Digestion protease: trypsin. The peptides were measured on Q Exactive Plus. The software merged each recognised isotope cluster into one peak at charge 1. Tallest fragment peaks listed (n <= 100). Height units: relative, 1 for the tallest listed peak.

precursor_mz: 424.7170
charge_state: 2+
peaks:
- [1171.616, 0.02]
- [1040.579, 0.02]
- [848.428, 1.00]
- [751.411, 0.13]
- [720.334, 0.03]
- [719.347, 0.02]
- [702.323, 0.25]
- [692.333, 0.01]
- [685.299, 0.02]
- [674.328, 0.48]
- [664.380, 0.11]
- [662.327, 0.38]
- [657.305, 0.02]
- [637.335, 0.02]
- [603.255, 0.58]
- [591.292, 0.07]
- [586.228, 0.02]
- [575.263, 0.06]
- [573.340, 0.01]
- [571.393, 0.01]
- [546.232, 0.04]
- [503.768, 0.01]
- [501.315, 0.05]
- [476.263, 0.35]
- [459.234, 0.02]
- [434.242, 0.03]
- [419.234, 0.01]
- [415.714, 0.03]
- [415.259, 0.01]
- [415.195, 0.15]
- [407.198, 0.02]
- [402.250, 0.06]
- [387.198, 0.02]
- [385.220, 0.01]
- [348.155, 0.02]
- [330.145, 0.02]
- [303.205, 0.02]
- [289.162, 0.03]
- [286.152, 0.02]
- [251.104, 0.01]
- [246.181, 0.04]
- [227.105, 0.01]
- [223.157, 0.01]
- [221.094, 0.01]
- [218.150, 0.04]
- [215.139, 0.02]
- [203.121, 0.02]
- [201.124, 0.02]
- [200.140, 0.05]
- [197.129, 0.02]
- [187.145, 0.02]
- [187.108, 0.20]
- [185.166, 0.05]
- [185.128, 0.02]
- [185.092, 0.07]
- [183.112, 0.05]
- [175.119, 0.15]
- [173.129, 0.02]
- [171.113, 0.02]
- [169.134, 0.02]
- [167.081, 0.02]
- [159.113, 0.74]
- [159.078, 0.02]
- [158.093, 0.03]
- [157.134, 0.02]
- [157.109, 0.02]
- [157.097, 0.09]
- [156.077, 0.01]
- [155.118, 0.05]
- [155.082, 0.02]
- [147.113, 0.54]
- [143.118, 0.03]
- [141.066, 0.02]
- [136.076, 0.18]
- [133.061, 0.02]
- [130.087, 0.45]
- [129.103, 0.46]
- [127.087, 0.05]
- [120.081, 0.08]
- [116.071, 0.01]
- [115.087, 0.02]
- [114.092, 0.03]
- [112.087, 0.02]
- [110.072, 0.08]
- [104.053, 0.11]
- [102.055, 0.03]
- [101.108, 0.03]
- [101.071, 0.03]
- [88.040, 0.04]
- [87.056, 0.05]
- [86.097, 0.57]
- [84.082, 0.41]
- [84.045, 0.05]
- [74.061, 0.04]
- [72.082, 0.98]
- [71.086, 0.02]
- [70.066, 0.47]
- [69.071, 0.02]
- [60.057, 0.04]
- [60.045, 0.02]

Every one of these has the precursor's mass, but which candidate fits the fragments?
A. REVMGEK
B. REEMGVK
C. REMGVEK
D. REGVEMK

Candidate B. Matched b and y ions per candidate: 5 for A, 10 for B, 4 for C and 5 for D.

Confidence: 99%
Marked peaks:
- y1, 147.113
- y2, 246.181
- y3, 303.205
- y4, 434.242
- y6, 692.333
- b2, 286.152
- b3, 415.195
- b4, 546.232
- b5, 603.255
- b6, 702.323
- y1-18, 129.103
- y1-17, 130.087
- y6-18, 674.328
- b5-17, 586.228
- b6-17, 685.299
- a3, 387.198
- a5, 575.263
- prec-18^2+, 415.714
- prec, 848.428
- immonium V, 72.082
- immonium E-18, 84.045
- immonium K-17, 84.082
- immonium K, 101.108
- immonium E, 102.055
- immonium M, 104.053
- immonium R-17, 112.087